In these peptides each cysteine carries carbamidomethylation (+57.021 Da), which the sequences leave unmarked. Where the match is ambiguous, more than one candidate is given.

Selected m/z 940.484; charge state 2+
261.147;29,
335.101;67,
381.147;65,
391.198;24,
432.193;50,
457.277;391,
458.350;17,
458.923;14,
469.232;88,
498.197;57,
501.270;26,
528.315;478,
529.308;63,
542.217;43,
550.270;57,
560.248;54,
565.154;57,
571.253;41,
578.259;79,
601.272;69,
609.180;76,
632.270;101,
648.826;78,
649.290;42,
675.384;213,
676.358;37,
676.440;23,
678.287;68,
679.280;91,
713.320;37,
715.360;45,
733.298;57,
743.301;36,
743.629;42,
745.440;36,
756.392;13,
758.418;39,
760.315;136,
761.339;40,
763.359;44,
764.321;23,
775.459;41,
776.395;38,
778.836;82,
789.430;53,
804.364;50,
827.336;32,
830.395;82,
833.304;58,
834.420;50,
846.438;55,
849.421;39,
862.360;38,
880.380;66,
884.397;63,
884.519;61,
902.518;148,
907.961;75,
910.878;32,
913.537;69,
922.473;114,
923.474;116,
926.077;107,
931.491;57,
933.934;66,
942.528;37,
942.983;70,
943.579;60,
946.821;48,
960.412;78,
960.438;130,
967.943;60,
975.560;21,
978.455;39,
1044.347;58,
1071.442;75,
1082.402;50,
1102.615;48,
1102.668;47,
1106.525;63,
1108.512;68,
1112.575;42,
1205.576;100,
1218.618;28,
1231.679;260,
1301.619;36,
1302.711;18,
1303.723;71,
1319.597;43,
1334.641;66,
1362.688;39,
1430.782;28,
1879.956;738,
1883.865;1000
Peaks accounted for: 1879.956: parent, 528.315: y5, 457.277: y4, 1231.679: y11, 675.384: y6, 902.518: y8, 760.315: b7-H2O, 960.438: b9-H2O, 632.270: b6-NH3, 1205.576: b11, 578.259: b5, 1334.641: b12-H2O, 1106.525: b10, 931.491: parent-H2O 2+, 846.438: y15 2+, 560.248: b5-H2O, 789.430: y14 2+, 432.193: b4-H2O, 1102.615: y10, 649.290: b6, 978.455: b9, 862.360: b8-NH3, 1430.782: y13, 1302.711: y12
Top hit: TSNFQAETVQVFAPVNK
Match confidence: 0.99
Elemental formula: C84H130N22O27; Theoretical neutral mass: 1878.9476 Da; Share of listed intensity explained: 42%; Bond coverage: 11 of 16; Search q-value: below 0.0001; Residues the ladder does not order: T1-S2, T8-V9, P14-K17

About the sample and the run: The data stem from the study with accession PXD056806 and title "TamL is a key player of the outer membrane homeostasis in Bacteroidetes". The sample derives from Flavobacterium johnsoniae. Experimental condition: medium: CYE medium. Protease for the digest: trypsin. Instrument used: timsTOF Pro.